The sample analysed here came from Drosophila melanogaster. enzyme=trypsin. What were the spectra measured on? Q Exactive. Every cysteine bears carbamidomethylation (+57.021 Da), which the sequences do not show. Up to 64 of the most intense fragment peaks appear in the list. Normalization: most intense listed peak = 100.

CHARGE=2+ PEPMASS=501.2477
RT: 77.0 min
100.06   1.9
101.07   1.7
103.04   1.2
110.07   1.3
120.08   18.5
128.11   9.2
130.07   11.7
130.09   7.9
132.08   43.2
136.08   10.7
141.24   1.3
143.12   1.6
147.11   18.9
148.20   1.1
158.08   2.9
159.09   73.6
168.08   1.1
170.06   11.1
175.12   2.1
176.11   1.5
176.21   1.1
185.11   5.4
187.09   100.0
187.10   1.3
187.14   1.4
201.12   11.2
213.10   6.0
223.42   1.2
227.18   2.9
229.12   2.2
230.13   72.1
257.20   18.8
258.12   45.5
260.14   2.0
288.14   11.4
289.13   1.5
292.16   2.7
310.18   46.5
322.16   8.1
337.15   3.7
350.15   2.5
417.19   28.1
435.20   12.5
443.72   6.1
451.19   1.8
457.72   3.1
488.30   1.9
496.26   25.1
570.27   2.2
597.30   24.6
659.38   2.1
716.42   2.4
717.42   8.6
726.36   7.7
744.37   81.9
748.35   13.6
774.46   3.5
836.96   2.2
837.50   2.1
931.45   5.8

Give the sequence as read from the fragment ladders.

The precursor at m/z 501.2477, charge 2+, has a neutral mass of 1000.481 Da.

The y series goes from the C-terminus, and its starting value is water plus a proton (19.018):
y1 147.11: +128.09 = K
y2 310.18: +163.07 = Y
y3 496.26: +186.08 = W
y4 597.30: +101.04 = T
y5 744.37: +147.07 = F
Intact peptide (MH+) less the final y ion: 257.12 = a gap that may be A + W, or E + K, or E + Q (this step gives no order)

From these steps alone: <gap 257.12>FTWYK.

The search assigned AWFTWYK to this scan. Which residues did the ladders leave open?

257.12: AW, 257.116 by calculation
Whole peptide: calculated 1000.481 Da, measured 1000.481.

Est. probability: 0.99
Matched peaks: y5 744.37; immonium W 159.09; a2 230.13; y2 310.18; b2 258.12; int. WFT-H2O 417.19; y3 496.26; y4 597.30; y1 147.11; immonium F 120.08; int. WFT 435.20; int. TW 288.14; immonium Y 136.08; int. WY-CO 322.16; y1-NH3 130.09; y5-H2O 726.36; y2-H2O 292.16; int. WY 350.15; int. TW-CO 260.14